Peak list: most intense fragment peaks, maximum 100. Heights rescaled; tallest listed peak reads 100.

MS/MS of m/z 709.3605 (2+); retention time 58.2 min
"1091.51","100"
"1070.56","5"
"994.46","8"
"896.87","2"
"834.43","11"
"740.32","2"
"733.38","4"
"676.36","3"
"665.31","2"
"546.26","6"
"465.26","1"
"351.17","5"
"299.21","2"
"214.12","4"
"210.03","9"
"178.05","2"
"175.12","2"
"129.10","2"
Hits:
#1 GVGLPC(cam)TTTEAVGR (confidence 0.90)
Modifications: carbamidomethylation on C6
Elemental formula: C58H100N18O21S
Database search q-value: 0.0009
Protein: NAD-dependent epimerase/dehydratase domain-containing protein (CHLRE_16g650000v5, A8J9I9)
Protein positions: 183-196
Protein's organism: Chlamydomonas reinhardtii
Order taken from the database: G1-G3, T8-G13
Assigned peaks: [(175.12, "y1+"), (733.38, "y7+"), (834.43, "y8+"), (994.46, "y9+"), (1091.51, "y10+"), (546.26, "y10++"), (214.12, "b3+"), (129.10, "a2+")]

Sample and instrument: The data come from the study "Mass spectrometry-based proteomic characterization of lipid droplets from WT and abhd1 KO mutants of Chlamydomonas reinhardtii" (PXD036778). In terms of species, the sample is from Chlamydomonas reinhardtii. Sample details: material: isolated lipid droplets; treatment: nitrogen starvation; genotype: abhd1-2 knockout. Enzymatic digestion was performed using trypsin. Source instrument: Q Exactive HF.